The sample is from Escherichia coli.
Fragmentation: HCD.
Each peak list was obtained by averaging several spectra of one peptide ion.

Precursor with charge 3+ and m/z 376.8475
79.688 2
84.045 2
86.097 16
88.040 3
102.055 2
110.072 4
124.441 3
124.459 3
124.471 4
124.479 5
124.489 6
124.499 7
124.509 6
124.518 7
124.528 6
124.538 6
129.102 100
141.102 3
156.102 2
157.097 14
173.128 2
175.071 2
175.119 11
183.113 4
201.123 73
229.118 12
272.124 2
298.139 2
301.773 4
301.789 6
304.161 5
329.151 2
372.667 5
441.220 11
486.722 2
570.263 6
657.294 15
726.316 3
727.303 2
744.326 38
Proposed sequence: GVDLSSEHER
Certainty: firm, 99%
Next best: none found
PTMs: none
Calculated monoisotopic mass: 1127.5207 Da
Share of listed intensity explained: 83%
Protein match: Asparagine--tRNA ligase (asnS, P0A8M0)
Position in protein: 334-343
Organism: Escherichia coli
Annotation:
immonium E-H2O	84.045
immonium L/I	86.097
immonium D	88.040
immonium E	102.055
immonium H	110.072
a2	129.102
b2	157.097
internal-LS-CO	173.128
internal-SS	175.071
y1	175.119
internal-LS-H2O	183.113
internal-LS	201.123
internal-DL	229.118
b3	272.124
y2	304.161
y5^2	329.151
y6^2	372.667
y3	441.220
y8^2	486.722
y4	570.263
y5	657.294
y6-H2O	726.316
y6-NH3	727.303
y6	744.326